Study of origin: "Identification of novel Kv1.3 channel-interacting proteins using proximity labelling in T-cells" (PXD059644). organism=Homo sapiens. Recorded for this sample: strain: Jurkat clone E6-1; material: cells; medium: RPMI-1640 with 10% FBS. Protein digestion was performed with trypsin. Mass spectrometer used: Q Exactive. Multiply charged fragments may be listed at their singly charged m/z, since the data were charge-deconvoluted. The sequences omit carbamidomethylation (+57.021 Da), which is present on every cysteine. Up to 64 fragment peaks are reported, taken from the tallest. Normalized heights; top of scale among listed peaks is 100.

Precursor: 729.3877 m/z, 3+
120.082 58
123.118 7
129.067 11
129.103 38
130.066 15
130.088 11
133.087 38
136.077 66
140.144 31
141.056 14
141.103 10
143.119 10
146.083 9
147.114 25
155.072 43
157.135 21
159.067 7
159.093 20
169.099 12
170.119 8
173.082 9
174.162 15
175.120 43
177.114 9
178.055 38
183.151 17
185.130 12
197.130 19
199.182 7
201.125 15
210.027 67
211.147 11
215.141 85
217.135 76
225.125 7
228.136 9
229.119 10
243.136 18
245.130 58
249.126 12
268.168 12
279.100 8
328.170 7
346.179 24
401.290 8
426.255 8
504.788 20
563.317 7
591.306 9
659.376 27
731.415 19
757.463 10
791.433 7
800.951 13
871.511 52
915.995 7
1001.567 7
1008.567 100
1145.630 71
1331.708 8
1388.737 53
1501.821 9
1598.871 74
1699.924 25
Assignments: 175.120 = y1; 401.290 = y3; 757.463 = y6; 871.511 = y7; 1008.567 = y8; 504.788 = y8++; 1145.630 = y9; 1331.708 = y10; 1388.737 = y11; 1501.821 = y12; 1598.871 = y13; 1699.924 = y14; 243.136 = b2; 791.433 = y13-NH3++; 225.125 = b2-H2O; 215.141 = a2; 183.151 = LP-CO internal; 211.147 = LP internal; 217.135 = PF-CO internal; 228.136 = NL internal; 245.130 = PF internal; 249.126 = FT internal; 268.168 = PLG internal; 328.170 = PFT-H2O internal; 346.179 = PFT internal; 591.306 = PLGWH internal; 120.082 = F immonium; 159.093 = W immonium
Call: ELPFTPLGWHHNNLELLR (near certain)
Mods: none | Elemental formula: C102H152N28O26 | Share of listed intensity explained: 57% | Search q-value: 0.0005 | Organism: Homo sapiens | Observed mass: 2185.141 Da | Stretches of unproven order: E1-L2, P3-F4, N13-E15